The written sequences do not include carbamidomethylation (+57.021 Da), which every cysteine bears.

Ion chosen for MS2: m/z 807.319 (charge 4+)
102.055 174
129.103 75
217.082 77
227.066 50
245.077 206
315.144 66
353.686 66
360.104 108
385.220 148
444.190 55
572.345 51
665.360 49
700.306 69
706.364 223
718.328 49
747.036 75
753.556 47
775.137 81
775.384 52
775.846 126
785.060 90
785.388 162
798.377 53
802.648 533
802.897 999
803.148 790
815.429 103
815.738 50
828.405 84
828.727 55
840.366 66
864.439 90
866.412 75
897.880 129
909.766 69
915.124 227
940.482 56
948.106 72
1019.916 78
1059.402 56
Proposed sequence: WQEQQDEDEDEDEDDEDEQIPSHP(ox)PR
Confidence in the match: 20%
Lower-ranked matches: WQEQQDEDEDEDEDDEDEQIPSHPP(ox)R (confidence 20%)
These differ only in where the modification sits.
Precursor neutral mass: 3225.247 Da
Fragment ions (top candidate):
102.055 174 imm E
129.103 75 unassigned
217.082 77 unassigned
227.066 50 unassigned
245.077 206 unassigned
315.144 66 b2
353.686 66 y6++
360.104 108 unassigned
385.220 148 y3
444.190 55 b3
572.345 51 unassigned
665.360 49 unassigned
700.306 69 b5
706.364 223 y6
718.328 49 y12++
747.036 75 unassigned
753.556 47 unassigned
775.137 81 unassigned
775.384 52 unassigned
775.846 126 y13++
785.060 90 unassigned
785.388 162 unassigned
798.377 53 unassigned
802.648 533 unassigned
802.897 999 unassigned
803.148 790 unassigned
815.429 103 unassigned
815.738 50 unassigned
828.405 84 unassigned
828.727 55 unassigned
840.366 66 y14++
864.439 90 unassigned
866.412 75 unassigned
897.880 129 y15++
909.766 69 unassigned
915.124 227 unassigned
940.482 56 unassigned
948.106 72 unassigned
1019.916 78 y17++
1059.402 56 b8

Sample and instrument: Bead-beating lysis in 5% SDS, S-Trap digestion with trypsin, 1 µg peptides on 75 cm PepMap C18 nanoLC, 140 min gradient, Orbitrap Exploris 480 DDA top-15. The sample: material: tempeh; extract: SDS lysate, S-Trap tryptic peptides. The digest was prepared with trypsin. Which instrument and fragmentation? Orbitrap Exploris 480 and HCD.